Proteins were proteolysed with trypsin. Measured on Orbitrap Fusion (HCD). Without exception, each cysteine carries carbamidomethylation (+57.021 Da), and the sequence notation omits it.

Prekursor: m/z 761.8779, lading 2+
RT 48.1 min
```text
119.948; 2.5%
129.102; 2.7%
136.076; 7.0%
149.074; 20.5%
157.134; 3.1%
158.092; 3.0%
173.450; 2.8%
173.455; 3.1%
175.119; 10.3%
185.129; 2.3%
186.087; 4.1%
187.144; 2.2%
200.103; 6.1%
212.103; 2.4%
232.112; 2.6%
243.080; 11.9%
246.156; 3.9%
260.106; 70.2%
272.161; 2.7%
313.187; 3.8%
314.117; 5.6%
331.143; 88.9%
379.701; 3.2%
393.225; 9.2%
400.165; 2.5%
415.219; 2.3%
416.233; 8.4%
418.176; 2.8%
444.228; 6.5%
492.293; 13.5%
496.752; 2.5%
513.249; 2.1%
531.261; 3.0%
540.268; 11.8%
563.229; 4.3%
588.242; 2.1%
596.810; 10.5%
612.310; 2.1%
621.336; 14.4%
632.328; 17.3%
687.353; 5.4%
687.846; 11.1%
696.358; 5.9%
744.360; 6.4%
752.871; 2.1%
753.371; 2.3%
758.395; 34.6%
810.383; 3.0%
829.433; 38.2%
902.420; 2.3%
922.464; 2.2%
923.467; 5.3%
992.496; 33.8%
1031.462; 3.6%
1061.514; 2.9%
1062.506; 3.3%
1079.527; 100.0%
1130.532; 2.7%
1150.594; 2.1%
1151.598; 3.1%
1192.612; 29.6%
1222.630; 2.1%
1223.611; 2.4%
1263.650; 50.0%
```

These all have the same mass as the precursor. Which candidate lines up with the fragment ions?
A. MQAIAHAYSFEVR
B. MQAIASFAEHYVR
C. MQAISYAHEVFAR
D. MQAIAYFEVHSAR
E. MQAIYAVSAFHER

C, MQAISYAHEVFAR. Matching the b and y ions to the spectrum gives 11 for A, 11 for B, 25 for C, 12 for D and 11 for E.

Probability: 99%
Peak annotations: 136.076 [Imm-Y], 157.134 [AI-CO internal], 158.092 [y1-NH3], 175.119 [y1], 185.129 [AI internal], 200.103 [QA internal], 232.112 [a2], 243.080 [b2-NH3], 246.156 [y2], 260.106 [b2], 272.161 [AIS internal], 313.187 [QAI internal], 314.117 [b3-NH3], 331.143 [b3], 379.701 [y6(2+)], 393.225 [y3], 415.219 [y7(2+)], 416.233 [a4], 444.228 [b4], 492.293 [y4], 496.752 [y8(2+)], 513.249 [b5-H2O], 531.261 [b5], 540.268 [y9(2+)], 596.810 [y10(2+)], 621.336 [y5], 632.328 [y11(2+)], 687.353 [y12-H2O(2+)], 687.846 [y12-NH3(2+)], 696.358 [y12(2+)], 752.871 [p-H2O(2+)], 753.371 [p-NH3(2+)], 758.395 [y6], 829.433 [y7], 902.420 [b8], 992.496 [y8], 1031.462 [b9], 1061.514 [y9-H2O], 1062.506 [y9-NH3], 1079.527 [y9], 1130.532 [b10], 1192.612 [y10], 1263.650 [y11]